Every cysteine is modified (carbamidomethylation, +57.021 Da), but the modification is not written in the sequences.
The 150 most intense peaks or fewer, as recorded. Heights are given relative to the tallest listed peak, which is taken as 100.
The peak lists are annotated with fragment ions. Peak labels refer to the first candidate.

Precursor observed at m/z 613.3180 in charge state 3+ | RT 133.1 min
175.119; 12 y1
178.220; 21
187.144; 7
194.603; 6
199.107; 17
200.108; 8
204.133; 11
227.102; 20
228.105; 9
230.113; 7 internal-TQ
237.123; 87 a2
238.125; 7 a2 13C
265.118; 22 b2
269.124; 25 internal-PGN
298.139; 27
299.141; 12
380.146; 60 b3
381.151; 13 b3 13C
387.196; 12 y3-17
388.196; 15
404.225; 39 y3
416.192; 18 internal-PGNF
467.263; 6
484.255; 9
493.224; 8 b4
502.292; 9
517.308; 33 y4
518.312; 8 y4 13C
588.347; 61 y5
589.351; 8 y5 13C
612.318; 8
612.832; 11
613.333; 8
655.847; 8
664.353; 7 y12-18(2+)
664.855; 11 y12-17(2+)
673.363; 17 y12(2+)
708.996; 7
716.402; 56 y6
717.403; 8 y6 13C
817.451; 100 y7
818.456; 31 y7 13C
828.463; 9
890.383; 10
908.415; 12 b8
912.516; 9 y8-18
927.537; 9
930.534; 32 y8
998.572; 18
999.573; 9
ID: TYDLPGNFLTQALTQR (prob. 0.99)
Mods: none; Molecular formula: C82H128N22O26; Calculated monoisotopic mass: 1836.9370 Da; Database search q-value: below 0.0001; Protein: E3 UFM1-protein ligase 1 (UFL1, O94874); Residues: 145-160

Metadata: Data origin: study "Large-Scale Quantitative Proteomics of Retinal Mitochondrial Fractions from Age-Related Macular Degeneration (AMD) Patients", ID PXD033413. Taxonomy: Homo sapiens. Sample conditions: material: retinal pigment epithelium, organelle-enriched fraction; clinical group: early AMD (Minnesota Grading System stage 2). Protease for the digest: trypsin. MS instrument: Orbitrap Fusion Lumos.